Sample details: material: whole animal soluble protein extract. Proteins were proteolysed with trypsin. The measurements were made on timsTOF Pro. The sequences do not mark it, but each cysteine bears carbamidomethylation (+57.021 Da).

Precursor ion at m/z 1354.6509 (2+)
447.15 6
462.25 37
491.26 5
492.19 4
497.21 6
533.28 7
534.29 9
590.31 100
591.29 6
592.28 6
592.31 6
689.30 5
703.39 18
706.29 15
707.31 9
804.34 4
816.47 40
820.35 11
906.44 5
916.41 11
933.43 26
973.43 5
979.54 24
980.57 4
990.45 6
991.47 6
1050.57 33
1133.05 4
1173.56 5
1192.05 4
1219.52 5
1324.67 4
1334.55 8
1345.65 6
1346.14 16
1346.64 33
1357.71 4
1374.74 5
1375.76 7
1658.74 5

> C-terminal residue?
The residue is arginine (R).

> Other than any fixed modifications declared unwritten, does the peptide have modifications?
The answer is no.

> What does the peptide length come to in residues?
A total of 24 residues.

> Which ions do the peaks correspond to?
y3 at 462.25, y4 at 533.28, y5 at 590.31, y6 at 703.39, y7 at 816.47, y8 at 979.54, y9 at 1050.57, y12 at 1374.74, y20++ at 1133.05, b5 at 591.29, b7 at 820.35, b8 at 933.43, b9 at 990.45, b11 at 1219.52, b12 at 1334.55, b15 at 1658.74, y12-NH3 at 1357.71, b8-NH3 at 916.41, b9-NH3 at 973.43, precursor-H2O++ at 1345.65, precursor-NH3++ at 1346.14, precursor-NH3++ isotope at 1346.64

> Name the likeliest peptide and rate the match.
TQVDFDNLGNDDPQVAYLIGAWTR
How sure: confident
Competing matches: n/a

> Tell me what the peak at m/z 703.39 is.
That peak, m/z 703.39, is y6: the last 6 residues (IGAWTR), charge 1+.

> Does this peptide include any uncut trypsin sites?
No, none.

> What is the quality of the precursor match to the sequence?
theoretical_mz=1354.6512; error=-0.2 ppm.

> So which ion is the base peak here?
m/z 590.31 = y5; the last 5 residues (GAWTR), charge 1+.